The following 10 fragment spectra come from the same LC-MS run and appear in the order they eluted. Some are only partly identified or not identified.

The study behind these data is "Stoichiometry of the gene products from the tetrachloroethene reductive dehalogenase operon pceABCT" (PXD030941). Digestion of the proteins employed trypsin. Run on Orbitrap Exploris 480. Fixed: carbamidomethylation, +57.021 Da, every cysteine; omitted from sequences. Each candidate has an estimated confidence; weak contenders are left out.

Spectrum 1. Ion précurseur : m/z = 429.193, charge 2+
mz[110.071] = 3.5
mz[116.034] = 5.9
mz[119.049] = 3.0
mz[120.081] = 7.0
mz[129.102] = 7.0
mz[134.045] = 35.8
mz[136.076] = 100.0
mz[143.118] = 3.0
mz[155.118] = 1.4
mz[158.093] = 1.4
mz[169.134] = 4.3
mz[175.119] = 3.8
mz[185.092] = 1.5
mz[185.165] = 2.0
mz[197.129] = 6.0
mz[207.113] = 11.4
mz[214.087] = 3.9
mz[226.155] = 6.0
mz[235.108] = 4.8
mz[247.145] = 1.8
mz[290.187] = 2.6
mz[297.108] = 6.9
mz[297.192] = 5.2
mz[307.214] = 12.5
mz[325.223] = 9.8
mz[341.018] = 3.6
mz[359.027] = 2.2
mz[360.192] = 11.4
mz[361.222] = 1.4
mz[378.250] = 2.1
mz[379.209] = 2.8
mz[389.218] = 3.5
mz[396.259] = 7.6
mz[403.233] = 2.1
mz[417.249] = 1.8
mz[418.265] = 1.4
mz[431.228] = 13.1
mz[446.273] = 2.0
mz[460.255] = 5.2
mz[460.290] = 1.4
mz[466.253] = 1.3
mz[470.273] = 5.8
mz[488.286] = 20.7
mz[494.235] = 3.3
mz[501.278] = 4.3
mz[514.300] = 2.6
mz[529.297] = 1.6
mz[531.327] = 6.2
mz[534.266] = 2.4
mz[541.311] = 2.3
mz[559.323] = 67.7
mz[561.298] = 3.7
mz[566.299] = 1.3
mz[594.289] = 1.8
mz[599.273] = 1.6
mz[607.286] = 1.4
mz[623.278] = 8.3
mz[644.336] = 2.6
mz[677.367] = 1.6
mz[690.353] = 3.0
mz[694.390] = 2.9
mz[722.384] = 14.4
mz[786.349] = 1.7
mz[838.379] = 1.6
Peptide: AYEDFGR
Conf.: likely
Interpreted peaks: Y immonium (136.076); a2+ (207.113); y5+ (623.278); F immonium (120.081); b2+ (235.108); y1+ (175.119); y4+ (494.235); y3+ (379.209); y6+ (786.349); y1-NH3+ (158.093)

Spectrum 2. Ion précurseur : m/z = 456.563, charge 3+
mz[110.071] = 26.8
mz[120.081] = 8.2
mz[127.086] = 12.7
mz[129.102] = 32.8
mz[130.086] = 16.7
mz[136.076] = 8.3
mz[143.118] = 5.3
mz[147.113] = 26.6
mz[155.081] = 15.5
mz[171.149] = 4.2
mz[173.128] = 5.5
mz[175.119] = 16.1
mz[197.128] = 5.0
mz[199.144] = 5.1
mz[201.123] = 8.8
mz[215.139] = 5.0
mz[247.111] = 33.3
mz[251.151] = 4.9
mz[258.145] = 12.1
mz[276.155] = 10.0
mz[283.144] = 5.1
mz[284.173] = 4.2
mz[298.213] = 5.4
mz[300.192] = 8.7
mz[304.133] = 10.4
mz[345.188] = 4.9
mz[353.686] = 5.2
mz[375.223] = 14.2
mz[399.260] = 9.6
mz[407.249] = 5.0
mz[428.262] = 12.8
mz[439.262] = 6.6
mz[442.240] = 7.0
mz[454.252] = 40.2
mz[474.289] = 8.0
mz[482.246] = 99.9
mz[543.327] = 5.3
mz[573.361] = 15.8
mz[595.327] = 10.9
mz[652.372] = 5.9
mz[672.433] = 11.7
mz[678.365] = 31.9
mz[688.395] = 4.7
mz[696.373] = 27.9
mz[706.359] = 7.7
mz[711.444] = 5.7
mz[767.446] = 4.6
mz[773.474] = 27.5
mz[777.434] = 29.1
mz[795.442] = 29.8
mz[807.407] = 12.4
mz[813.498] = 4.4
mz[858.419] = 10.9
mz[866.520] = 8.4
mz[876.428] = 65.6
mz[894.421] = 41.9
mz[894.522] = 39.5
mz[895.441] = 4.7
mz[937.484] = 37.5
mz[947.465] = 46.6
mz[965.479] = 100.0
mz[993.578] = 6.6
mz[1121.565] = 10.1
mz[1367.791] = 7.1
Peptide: IHRPSDTSAVGPM
Conf.: confident
Termini: one end was not made by the enzyme
Interpreted peaks: b9+ (965.479); b8-H2O+ (876.428); b9-H2O+ (947.465); a9+ (937.484); y2+ (247.111); a6+ (678.365); H immonium (110.071); b7+ (807.407); internal SAV (258.145); y3+ (304.133); b11+ (1121.565); b6+ (706.359); b6++ (353.686); b3+ (407.249); b2+ (251.151)

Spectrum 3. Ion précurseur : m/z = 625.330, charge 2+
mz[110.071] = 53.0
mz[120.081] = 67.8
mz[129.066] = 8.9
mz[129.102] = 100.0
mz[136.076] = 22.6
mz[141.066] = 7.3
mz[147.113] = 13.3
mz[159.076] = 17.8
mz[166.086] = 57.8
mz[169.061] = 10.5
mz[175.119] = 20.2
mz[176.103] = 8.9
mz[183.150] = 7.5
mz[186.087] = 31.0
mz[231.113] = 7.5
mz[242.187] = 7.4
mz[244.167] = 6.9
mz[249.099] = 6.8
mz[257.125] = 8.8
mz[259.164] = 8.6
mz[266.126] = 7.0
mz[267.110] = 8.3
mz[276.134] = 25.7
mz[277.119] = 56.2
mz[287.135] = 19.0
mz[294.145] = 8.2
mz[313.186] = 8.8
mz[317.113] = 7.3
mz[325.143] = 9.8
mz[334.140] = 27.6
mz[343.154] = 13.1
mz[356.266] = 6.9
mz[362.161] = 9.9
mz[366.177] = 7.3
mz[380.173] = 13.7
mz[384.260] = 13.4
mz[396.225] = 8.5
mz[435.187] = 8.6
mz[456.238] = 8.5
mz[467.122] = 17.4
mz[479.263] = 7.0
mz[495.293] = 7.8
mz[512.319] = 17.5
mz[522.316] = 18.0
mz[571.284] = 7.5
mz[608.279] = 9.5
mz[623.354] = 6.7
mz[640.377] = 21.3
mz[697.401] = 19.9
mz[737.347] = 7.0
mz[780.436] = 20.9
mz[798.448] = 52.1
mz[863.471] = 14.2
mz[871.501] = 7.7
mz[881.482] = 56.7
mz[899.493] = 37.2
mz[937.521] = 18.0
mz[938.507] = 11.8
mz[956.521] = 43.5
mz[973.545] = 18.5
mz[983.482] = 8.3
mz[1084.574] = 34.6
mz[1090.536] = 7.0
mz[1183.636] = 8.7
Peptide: KVGVQQGTTGQF
Conf.: confident
Termini: one end was not made by the enzyme
Interpreted peaks: F immonium (120.081); y1+ (166.086); b9-H2O+ (881.482); y2-NH3+ (277.119); b8+ (798.448); b10+ (956.521); b9+ (899.493); b11+ (1084.574); internal QG (186.087); y3-NH3+ (334.140); y2-H2O+ (276.134); b6+ (640.377); b8-H2O+ (780.436); b7+ (697.401); internal QGT (287.135); internal GT (159.076); b5+ (512.319); b4+ (384.260); b10-H2O+ (938.507); internal QQ (257.125); y4-NH3+ (435.187); y2+ (294.145); b5-NH3+ (495.293); a9+ (871.501); internal GT-H2O (141.066); a4+ (356.266); b6-NH3+ (623.354)

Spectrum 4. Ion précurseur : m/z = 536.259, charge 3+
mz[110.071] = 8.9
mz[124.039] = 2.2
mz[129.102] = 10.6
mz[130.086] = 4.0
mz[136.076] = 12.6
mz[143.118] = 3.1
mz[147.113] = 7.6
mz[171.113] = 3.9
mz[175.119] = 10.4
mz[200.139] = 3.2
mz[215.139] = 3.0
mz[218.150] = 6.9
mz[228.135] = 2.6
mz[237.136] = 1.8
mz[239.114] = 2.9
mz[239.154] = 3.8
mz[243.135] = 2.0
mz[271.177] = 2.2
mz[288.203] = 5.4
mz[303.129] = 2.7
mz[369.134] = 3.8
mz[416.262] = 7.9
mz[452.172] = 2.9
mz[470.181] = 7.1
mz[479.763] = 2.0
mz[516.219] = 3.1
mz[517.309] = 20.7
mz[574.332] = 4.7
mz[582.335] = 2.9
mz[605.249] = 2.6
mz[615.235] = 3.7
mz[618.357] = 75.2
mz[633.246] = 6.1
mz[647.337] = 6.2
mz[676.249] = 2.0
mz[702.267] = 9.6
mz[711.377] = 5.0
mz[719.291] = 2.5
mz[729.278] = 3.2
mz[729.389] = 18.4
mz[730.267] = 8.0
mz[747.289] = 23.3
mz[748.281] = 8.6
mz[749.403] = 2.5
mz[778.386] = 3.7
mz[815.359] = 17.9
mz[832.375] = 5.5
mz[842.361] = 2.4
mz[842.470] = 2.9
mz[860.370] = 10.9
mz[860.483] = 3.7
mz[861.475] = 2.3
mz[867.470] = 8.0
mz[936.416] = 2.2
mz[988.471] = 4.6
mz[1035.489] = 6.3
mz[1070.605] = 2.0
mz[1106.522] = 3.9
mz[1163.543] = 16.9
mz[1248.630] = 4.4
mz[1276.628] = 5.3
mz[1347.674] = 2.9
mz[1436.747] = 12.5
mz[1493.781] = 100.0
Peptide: ACHTYNLETTQIR
Conf.: confident
Termini: one end was not made by the enzyme
Interpreted peaks: y5+ (618.357); b6+ (747.289); y4+ (517.309); y6-H2O+ (729.389); Y immonium (136.076); b7+ (860.370); y1+ (175.119); H immonium (110.071); b6-NH3+ (730.267); y3+ (416.262); b4+ (470.181); b5+ (633.246); a7+ (832.375); y2+ (288.203); b3+ (369.134); b5-H2O+ (615.235); y7+ (860.483); internal NL-CO (200.139); b6-H2O+ (729.278); internal HTYN (516.219); internal LE-CO (215.139); b4-H2O+ (452.172); internal HT (239.114); y7-H2O+ (842.470); a5+ (605.249); internal NL (228.135); a6+ (719.291); b7-H2O+ (842.361); y2-NH3+ (271.177); internal LE (243.135)

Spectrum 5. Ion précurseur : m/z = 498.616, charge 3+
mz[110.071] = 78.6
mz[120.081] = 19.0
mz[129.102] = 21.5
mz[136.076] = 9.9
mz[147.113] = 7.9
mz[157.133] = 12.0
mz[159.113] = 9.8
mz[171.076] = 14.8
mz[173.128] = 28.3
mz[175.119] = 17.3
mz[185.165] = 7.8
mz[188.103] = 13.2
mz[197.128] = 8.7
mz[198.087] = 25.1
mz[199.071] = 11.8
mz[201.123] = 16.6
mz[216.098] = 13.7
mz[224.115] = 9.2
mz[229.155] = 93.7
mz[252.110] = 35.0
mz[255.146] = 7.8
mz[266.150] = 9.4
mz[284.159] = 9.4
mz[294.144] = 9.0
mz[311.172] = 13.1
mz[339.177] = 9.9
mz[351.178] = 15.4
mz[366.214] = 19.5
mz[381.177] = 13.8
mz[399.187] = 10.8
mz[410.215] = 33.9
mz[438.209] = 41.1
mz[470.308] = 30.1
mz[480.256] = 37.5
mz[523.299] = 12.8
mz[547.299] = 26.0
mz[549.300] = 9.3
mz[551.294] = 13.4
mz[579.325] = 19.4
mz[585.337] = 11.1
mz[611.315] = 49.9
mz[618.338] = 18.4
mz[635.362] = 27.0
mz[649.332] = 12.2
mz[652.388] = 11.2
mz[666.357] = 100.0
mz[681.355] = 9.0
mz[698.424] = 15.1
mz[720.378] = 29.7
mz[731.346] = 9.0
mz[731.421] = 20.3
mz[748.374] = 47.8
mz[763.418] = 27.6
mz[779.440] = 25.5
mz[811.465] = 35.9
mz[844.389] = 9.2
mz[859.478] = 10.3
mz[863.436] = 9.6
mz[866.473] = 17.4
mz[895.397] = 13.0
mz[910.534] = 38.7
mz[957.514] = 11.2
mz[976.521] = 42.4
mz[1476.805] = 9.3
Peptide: REVLHQLAPQFR
Conf.: likely
Interpreted peaks: H immonium (110.071); b6+ (763.418); b5+ (635.362); y4+ (547.299); y6+ (731.421); y6++ (366.214); F immonium (120.081); y5+ (618.338); y1+ (175.119); y7+ (859.478)

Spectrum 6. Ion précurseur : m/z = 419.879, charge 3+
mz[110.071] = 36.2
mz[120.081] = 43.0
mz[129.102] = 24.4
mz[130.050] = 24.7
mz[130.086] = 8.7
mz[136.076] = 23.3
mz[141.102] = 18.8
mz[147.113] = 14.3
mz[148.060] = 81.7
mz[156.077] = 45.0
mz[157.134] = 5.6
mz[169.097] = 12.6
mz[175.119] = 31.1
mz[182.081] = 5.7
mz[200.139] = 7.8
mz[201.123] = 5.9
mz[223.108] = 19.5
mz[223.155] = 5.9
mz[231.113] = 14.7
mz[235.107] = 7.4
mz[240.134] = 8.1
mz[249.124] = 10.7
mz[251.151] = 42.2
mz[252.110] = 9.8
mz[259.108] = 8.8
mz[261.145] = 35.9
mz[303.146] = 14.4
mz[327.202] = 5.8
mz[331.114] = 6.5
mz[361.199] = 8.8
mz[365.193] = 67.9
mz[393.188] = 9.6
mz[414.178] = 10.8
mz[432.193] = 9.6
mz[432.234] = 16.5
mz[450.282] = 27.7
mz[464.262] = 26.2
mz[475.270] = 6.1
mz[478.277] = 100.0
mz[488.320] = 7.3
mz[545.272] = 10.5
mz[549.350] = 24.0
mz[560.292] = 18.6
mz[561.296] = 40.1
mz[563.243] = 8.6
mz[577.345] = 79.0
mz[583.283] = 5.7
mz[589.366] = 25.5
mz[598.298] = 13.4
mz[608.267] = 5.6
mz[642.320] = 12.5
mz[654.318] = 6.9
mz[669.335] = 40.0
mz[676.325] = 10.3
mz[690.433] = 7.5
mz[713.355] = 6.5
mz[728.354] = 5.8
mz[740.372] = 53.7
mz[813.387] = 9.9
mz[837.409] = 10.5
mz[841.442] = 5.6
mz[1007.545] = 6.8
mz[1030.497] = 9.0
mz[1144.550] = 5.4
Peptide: NLREEALEFH
Conf.: probable
Termini: one end was not made by the enzyme
Interpreted peaks: y1+ (156.077); F immonium (120.081); H immonium (110.071); y2+ (303.146); y5-H2O+ (598.298); b5+ (642.320); y3-H2O+ (414.178); y4+ (545.272); y8+ (1030.497); a2+ (200.139); b6+ (713.355)

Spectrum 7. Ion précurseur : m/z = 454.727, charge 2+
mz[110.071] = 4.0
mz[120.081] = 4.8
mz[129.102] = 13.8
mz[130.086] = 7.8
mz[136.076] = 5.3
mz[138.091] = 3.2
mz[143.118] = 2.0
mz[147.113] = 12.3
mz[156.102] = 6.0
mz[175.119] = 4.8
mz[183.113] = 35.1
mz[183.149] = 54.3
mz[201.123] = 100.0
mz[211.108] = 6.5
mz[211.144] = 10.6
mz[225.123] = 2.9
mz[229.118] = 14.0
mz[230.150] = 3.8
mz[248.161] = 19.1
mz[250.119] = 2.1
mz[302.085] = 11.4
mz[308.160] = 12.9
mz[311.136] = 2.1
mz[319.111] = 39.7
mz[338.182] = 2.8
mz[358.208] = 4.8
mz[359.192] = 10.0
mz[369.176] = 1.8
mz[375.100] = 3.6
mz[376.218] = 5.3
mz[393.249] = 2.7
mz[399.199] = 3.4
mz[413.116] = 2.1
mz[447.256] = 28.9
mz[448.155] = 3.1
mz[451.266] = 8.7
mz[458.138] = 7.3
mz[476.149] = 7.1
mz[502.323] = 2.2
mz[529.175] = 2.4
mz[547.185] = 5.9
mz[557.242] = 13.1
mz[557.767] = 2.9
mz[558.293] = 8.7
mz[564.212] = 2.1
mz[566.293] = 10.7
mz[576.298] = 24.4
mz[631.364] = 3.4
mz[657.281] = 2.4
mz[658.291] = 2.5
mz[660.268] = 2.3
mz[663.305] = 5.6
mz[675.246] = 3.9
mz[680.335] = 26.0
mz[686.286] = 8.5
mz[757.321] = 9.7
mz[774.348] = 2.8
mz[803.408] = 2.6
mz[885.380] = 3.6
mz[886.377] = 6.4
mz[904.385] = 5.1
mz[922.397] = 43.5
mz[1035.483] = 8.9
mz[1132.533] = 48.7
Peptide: DLNDLYR
Conf.: likely
Interpreted peaks: a2+ (201.123); y5+ (680.335); b2+ (229.118); y4+ (566.293); y3+ (451.266); b2-H2O+ (211.108); y5-NH3+ (663.305); Y immonium (136.076); y1+ (175.119); y2+ (338.182)

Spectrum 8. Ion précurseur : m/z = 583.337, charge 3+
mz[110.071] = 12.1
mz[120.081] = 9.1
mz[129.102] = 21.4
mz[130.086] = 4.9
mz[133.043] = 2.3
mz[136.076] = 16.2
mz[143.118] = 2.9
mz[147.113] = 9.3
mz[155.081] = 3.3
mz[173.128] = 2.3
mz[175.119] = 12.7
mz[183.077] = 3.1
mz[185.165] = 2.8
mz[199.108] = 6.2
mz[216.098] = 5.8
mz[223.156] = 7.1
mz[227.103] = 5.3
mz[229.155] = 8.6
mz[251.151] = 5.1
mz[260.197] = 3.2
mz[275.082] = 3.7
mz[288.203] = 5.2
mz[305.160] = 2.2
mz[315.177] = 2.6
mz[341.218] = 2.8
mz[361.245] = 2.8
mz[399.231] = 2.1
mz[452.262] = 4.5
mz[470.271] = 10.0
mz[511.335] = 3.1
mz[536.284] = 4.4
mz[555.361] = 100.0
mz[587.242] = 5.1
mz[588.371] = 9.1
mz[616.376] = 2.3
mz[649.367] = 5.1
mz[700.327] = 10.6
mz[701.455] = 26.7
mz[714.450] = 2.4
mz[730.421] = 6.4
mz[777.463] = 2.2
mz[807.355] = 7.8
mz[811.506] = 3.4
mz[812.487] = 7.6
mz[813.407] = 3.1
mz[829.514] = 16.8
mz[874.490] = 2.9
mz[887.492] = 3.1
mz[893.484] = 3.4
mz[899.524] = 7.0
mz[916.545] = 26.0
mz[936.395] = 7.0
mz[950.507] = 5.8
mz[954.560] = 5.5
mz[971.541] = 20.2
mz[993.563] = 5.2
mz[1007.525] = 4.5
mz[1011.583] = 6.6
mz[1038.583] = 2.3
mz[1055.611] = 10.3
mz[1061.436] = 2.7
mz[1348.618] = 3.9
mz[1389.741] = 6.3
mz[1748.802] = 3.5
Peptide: HIN[Deamidated]GLLKPTEGEVIVK
Conf.: probable
Interpreted peaks: y1-H2O+ (129.102); y9+ (971.541); H immonium (110.071); y1+ (147.113); y2-NH3+ (229.155); a2+ (223.156); b13+ (1389.741); b6+ (649.367); b2+ (251.151); y1-NH3+ (130.086); b5+ (536.284); y8+ (874.490); b7+ (777.463)

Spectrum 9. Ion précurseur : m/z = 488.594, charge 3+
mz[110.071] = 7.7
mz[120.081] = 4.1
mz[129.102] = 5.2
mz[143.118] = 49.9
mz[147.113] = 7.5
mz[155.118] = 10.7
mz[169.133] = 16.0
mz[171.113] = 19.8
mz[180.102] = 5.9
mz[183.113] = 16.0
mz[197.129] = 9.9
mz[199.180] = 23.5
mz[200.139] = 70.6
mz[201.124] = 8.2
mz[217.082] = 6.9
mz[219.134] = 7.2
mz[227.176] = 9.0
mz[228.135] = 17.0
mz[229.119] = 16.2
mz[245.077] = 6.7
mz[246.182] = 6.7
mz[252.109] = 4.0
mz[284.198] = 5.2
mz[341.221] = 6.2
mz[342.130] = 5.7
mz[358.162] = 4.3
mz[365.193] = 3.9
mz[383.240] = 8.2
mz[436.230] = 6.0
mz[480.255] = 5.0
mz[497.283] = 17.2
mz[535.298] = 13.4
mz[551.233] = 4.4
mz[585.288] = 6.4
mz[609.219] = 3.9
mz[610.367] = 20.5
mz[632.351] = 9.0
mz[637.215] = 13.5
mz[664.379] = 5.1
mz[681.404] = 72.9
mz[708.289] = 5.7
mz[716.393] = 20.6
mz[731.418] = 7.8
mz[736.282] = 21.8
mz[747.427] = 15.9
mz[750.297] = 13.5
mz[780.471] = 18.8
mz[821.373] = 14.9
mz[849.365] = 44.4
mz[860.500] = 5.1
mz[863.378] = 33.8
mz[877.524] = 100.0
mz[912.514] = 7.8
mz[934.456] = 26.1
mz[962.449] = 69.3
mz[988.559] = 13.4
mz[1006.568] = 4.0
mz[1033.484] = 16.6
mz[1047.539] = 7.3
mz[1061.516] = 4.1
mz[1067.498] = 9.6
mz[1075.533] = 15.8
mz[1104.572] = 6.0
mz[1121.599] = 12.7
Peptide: AVIICDSHHVILS
Conf.: possible
Interpreted peaks: a2+ (143.118); b2+ (171.113); b9+ (1033.484); y9+ (1067.498); y2-H2O+ (201.124); H immonium (110.071); y2+ (219.134); b3+ (284.198)

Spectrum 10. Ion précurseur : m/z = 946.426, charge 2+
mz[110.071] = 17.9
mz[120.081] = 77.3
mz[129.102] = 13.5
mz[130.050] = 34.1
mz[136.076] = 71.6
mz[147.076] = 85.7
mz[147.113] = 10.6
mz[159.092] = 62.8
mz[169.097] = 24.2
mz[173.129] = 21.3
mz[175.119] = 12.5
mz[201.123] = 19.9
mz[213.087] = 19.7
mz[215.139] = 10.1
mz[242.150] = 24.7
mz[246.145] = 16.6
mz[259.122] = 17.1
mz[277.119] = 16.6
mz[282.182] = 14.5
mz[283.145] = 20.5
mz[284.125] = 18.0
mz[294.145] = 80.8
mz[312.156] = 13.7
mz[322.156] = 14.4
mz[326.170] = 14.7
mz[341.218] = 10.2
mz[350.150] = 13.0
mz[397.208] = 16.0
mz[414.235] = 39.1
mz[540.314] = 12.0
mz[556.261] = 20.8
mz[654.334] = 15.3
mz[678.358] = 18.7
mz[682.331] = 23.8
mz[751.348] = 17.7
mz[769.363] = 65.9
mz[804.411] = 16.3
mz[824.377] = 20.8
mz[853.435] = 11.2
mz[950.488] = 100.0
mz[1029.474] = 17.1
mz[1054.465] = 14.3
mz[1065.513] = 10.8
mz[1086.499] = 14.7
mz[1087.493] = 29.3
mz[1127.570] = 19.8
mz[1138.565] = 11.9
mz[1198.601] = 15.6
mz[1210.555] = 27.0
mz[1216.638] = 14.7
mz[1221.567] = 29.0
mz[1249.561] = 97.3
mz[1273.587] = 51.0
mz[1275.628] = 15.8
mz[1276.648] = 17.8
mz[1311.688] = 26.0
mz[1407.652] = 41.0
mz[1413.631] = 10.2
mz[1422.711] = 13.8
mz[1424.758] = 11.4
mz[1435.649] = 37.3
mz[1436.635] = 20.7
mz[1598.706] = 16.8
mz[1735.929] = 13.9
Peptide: ITGSWHSPYGYWYFQ
Conf.: confident
Termini: one end was not made by the enzyme
Interpreted peaks: b11+ (1249.561); y1+ (147.076); y2+ (294.145); F immonium (120.081); Y immonium (136.076); b7+ (769.363); W immonium (159.092); a12+ (1407.652); b12+ (1435.649); y1-NH3+ (130.050); a11+ (1221.567); b6+ (682.331); H immonium (110.071); b7-H2O+ (751.348); b9+ (1029.474); b13+ (1598.706); y2-NH3+ (277.119); a6+ (654.334); b10+ (1086.499); internal YW-CO (322.156); internal YW (350.150); b2+ (215.139)